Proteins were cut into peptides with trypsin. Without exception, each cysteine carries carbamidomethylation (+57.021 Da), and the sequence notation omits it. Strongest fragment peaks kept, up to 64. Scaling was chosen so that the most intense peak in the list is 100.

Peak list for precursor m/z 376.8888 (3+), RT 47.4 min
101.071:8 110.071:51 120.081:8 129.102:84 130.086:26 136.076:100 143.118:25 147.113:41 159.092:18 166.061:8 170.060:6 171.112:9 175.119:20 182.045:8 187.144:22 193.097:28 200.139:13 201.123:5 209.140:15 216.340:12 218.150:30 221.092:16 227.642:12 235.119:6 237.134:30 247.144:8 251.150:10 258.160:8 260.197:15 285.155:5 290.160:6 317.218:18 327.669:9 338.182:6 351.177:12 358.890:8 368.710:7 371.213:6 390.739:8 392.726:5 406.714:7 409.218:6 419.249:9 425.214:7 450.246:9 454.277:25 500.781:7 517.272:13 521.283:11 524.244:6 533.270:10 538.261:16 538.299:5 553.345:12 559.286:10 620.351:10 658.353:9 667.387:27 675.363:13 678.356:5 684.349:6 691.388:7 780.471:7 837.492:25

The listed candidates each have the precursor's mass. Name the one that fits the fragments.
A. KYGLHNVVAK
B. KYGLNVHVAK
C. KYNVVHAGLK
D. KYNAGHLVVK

B fits best. Ion types: b and y; matched: 9 for A, 12 for B, 6 for C and 4 for D.

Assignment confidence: high
Peak labels: 136.08 (imm(Y)); 129.10 (y1-H2O); 110.07 (imm(H)); 147.11 (y1); 237.13 (int(VH)); 218.15 (y2); 193.10 (int(YG-CO)); 667.39 (y6); 130.09 (y1-NH3); 454.28 (y4); 143.12 (int(GL-CO)); 837.49 (y8); 317.22 (y3); 221.09 (int(YG)); 209.14 (int(VH-CO)); 200.14 (y2-H2O); 553.35 (y5); 227.64 (y4(2+)); 351.18 (int(NVH)); 559.29 (b5-NH3); 171.11 (int(GL)); 419.25 (y8(2+)); 450.25 (int(NVHV)); 658.35 (b6-NH3); 390.74 (y7(2+)); 500.78 (y9(2+)); 780.47 (y7); 371.21 (prec-NH3(3+)); 201.12 (y2-NH3); 285.16 (int(GLN))